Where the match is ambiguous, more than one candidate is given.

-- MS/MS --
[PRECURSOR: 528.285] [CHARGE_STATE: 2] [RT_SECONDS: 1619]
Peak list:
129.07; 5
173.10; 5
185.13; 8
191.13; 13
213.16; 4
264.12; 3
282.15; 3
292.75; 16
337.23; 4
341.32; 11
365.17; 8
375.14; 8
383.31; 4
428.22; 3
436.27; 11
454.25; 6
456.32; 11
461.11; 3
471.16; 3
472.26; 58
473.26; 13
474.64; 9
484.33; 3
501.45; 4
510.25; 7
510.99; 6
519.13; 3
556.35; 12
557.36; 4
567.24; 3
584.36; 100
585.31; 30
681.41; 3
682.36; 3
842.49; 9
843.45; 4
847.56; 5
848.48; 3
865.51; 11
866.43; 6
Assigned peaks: 584.36 b4 | 472.26 y5 | 585.31 b4 iso1 | 292.75 b4++ | 473.26 y5 iso1 | 191.13 y2 | 556.35 a4 | 341.32 b5++ | 865.51 b7 | 456.32 b3 | 375.14 y4 | 454.25 y5-H2O | 866.43 b7 iso1 | 173.10 y2-H2O | 129.07 a1 | 847.56 b7-H2O | 567.24 b4-NH3 | 428.22 a3 | 681.41 b5
Proposed peptide: RWLQPPSTA
Estimated probability: 99%
Modified residues: none; Formula: C48H74N14O13; Share of listed intensity explained: 75%; Backbone bonds with an ion: 4 of 8; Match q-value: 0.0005; From protein: Glucanase (Ccel_0732, B8I7V4); Neutral mass: 1054.555 Da; Stretches of unproven order: R1-L3, P6-S7, T8-A9

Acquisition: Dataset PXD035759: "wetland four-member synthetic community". Experimental condition: organism: Ruminiclostridium cellulolyticum + Desulfovibrio vulgaris + Methanospirillum hungatei + Methanosaeta concilii; strain: H10 + Hildenborough + JF-1 + GP6; material: cells (quad-culture cell pellet); medium: modified VM medium with 10 g/L cellulose. The sample was digested using trypsin. The instrument in this experiment was LTQ Orbitrap Elite; ions were fragmented by HCD. Low-resolution MS/MS; allow 0.5 m/z on fragment masses.